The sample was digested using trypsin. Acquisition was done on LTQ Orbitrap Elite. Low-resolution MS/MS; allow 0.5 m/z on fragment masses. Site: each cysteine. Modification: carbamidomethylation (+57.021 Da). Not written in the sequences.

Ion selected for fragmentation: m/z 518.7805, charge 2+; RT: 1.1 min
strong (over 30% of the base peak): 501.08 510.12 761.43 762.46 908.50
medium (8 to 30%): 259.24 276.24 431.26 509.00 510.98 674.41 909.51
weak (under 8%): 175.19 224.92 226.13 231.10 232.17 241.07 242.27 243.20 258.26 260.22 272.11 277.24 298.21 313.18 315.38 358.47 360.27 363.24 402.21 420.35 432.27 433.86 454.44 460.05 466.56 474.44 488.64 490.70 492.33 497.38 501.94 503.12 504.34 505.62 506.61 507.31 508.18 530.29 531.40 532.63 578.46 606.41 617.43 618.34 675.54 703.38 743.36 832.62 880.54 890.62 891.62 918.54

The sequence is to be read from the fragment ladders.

The 2+ precursor ion, m/z 518.7805, has neutral mass 1035.546 Da.

From a start of water plus a proton (19.018), the y ions read from the C-terminal end:
y1 175.19: +156.17 = R
y3 360.27: +185.08 = possibly A + N, or G + K/Q
y4 431.26: +70.99 = A
y5 530.29: +99.03 = V
y6 617.43: +87.14 = S
y7 674.41: +56.98 = G
y8 761.43: +87.02 = S
y9 908.50: +147.07 = F
MH+ - last y ion: 128.05 = K/Q

Here is the b series, read from the N-terminus and starting from a proton (1.007):
b2 276.24: +275.23 = possibly C(+57.02) + D, or F + K/Q, or K/Q + M(+15.99)
b3 363.24: +87.00 = S
b4 420.35: +57.11 = G
b5 507.31: +86.96 = S
b6 606.41: +99.10 = V

From these steps alone: (K/Q)FSGSVA[185.08 Da]R.

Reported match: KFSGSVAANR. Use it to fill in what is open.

- AN: calculated 185.080, observed 185.08
Whole peptide: calculated 1035.546 Da, measured 1035.546.

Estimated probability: 99%
Annotation: y1 = 175.19; y3 = 360.27; y4 = 431.26; y5 = 530.29; y6 = 617.43; y7 = 674.41; y8 = 761.43; y9 = 908.50; b2 = 276.24; b3 = 363.24; b4 = 420.35; b5 = 507.31; b6 = 606.41; y2-NH3 = 272.11; y8-H2O = 743.36; b2-H2O = 258.26; b2-NH3 = 259.24; precursor-H2O++ = 510.12; y4 isotope = 432.27; y5 isotope = 531.40; y6 isotope = 618.34; y7 isotope = 675.54; y8 isotope = 762.46; y9 isotope = 909.51